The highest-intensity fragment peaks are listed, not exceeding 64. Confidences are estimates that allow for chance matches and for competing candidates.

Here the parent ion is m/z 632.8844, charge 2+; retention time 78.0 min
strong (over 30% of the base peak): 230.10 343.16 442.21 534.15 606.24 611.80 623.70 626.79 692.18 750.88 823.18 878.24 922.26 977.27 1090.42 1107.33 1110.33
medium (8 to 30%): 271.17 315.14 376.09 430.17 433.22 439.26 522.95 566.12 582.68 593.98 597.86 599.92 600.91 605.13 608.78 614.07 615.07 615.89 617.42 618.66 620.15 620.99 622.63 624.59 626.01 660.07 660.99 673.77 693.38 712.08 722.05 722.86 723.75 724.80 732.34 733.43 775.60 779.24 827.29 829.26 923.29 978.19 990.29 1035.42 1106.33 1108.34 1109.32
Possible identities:
  [TMT6plex]-IVYSWVIR [99%]
Molecular formula: C59[13C]4H98N13[15N]O13
Theoretical neutral mass: 1263.7542 Da
Precursor error: +0.0 ppm
Share of listed intensity explained: 36%
From protein: Probable phospholipid-transporting ATPase IIA (Atp9a, O70228)
Location: 356-363
Protein's organism: Mus musculus
Neutral mass: 1263.754 Da
Labelled peaks: 660.07 y5, 823.18 y6, 922.26 y7, 343.16 b1, 442.21 b2, 605.13 b3, 692.18 b4, 878.24 b5, 977.27 b6, 1090.42 b7, 623.70 prec-H2O++, 923.29 y7 M+1, 978.19 b6 M+1

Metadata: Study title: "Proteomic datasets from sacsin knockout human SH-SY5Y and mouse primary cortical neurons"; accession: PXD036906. The specimen is from Mus musculus. The proteins had been digested by trypsin. Fragmentation mode: CID. Fragments were measured at unit resolution, so match them within 0.5 m/z.